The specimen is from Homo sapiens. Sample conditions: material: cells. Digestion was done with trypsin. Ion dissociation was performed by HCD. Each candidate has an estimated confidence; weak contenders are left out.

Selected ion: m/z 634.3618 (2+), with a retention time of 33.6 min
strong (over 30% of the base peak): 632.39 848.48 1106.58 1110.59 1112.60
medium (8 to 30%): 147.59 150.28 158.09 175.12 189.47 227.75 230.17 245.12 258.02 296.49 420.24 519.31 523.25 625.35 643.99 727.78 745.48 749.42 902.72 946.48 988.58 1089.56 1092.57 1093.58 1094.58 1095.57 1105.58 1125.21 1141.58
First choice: (tmtpro)-DVLLSSSSR - 0.99
Modifications: a TMTpro tag on the N-terminus
Mass error: -1.1 ppm
Share of listed intensity explained: 39%
Cleavages seen: 5 of 8
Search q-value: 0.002
Protein: Zinc finger protein 281 (ZNF281, Q9Y2X9)
Species: Homo sapiens
Residues the ladder does not order: none
Peak labels:
* 158.09 = y1-NH3
* 175.12 = y1
* 245.12 = y2-NH3
* 420.24 = b1
* 519.31 = b2
* 523.25 = y5
* 625.35 = p-H2O++
* 632.39 = b3
* 745.48 = b4
* 749.42 = y7
* 848.48 = y8